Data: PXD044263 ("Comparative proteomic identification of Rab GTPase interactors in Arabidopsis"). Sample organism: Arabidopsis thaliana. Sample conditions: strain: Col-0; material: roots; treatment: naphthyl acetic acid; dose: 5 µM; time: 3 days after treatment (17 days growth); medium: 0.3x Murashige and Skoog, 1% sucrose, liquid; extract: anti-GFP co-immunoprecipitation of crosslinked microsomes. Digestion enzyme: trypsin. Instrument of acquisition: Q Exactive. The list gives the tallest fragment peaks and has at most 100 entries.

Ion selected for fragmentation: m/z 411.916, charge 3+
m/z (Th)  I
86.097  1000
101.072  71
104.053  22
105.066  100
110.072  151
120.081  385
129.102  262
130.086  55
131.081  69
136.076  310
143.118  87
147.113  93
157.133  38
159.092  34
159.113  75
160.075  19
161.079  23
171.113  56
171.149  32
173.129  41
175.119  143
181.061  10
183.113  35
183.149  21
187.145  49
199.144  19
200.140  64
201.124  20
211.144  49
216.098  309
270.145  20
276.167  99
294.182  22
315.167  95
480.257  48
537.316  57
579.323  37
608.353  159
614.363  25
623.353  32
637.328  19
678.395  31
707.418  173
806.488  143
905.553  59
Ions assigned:
y1 +K 147.113
y4 +SFR 537.316
y5 +A 608.353
y6 +V 707.418
y7 +V 806.488
y8 +V 905.553
b2 +IS 201.124
y1-H2O 129.102
y1-NH3 130.086
b2-H2O 183.113
a2 173.129
int VA-CO 143.118
int VA 171.113
int VV-CO 171.149
int VV 199.144
int SQ 216.098
int SQV 315.167
Imm-L/I 86.097
Imm-Q 101.072
Imm-F 120.081
Top hit: ISQVVVASFRK
Posterior probability: 98%
Other contenders: none
Modified residues: none
Explained intensity: 68%
Bonds covered: 7 of 10
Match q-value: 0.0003
Protein match: Protein NRT1/ PTR FAMILY 8.3 (NPF8.3, P46032)
Location: 266-276
Taxon: Arabidopsis thaliana
Measured neutral mass: 1232.726 Da